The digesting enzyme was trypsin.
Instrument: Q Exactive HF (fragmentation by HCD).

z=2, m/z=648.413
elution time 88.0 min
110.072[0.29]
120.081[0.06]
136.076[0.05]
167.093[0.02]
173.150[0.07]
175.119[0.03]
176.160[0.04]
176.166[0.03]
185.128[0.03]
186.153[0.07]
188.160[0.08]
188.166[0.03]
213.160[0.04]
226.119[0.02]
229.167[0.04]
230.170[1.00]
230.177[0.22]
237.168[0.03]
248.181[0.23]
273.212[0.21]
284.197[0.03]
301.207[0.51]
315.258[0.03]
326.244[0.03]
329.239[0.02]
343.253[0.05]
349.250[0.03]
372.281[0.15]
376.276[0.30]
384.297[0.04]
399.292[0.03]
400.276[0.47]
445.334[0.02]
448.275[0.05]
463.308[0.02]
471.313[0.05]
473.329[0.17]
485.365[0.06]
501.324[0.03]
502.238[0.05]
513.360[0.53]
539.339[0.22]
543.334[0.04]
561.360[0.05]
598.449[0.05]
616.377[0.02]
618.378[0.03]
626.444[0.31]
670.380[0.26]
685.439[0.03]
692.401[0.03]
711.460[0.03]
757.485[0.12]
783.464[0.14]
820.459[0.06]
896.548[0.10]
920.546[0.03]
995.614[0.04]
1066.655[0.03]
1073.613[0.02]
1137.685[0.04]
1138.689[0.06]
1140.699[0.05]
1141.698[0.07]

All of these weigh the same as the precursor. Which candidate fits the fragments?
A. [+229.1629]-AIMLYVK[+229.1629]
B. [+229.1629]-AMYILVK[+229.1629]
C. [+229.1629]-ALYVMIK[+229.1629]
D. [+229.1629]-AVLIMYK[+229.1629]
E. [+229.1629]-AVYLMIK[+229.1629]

Answer: D

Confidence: very high
Explained peaks: 136.076 immonium Y, 213.160 internal-VL, 230.170 tag ion, 273.212 a_1, 301.207 b_1, 326.244 internal-VLI, 372.281 a_2, 376.276 y_1, 400.276 b_2, 485.365 a_3, 513.360 b_3, 539.339 y_2, 598.449 a_4, 626.444 b_4, 670.380 y_3, 757.485 b_5, 783.464 y_4, 896.548 y_5, 920.546 b_6, 995.614 y_6